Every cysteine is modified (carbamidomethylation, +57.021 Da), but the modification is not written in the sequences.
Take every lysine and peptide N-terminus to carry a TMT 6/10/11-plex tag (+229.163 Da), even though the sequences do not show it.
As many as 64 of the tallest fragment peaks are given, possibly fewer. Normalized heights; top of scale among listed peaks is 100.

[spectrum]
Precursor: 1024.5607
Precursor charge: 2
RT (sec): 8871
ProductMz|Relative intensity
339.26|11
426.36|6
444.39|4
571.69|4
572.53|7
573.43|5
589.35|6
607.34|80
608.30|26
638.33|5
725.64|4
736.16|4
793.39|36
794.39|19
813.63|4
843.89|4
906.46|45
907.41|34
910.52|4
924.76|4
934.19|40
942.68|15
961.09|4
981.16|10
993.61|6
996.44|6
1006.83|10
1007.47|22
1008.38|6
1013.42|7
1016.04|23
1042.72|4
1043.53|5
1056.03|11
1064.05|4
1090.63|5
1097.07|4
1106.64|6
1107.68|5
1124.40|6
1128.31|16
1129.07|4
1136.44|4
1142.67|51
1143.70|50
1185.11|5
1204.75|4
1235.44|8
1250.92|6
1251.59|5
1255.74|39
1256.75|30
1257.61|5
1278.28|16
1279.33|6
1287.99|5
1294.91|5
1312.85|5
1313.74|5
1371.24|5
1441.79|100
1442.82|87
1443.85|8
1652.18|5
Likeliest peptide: TIQQLETVLGEPLQSY
Estimated probability: 99%
Mods: only the fixed ones | Calculated monoisotopic mass: 2047.1040 Da | Error: +1.4 ppm | Intensity explained: 60% | Observed mass: 2047.107 Da | Peptide ends: one end was not made by the enzyme | Order taken from the database: T1-I2, Q3-L5, P12-Y16
Peak identities: 607.34: y5, 793.39: y7, 906.46: y8, 1106.64: y10, 1235.44: y11, 444.39: b2, 813.63: b5, 942.68: b6, 1043.53: b7, 1142.67: b8, 1255.74: b9, 1312.85: b10, 1441.79: b11, 589.35: y5-H2O, 426.36: b2-H2O, 1294.91: b10-H2O, 608.30: y5 M+1, 794.39: y7 M+1, 1107.68: y10 M+1, 1256.75: b9 M+1, 1313.74: b10 M+1, 1442.82: b11 M+1

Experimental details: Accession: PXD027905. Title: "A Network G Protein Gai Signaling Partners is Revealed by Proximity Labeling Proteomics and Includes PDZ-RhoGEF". Species: Homo sapiens. For digestion, trypsin was used. Run on Orbitrap Fusion, fragmented with CID. The fragment scans are low resolution (about ±0.5 m/z).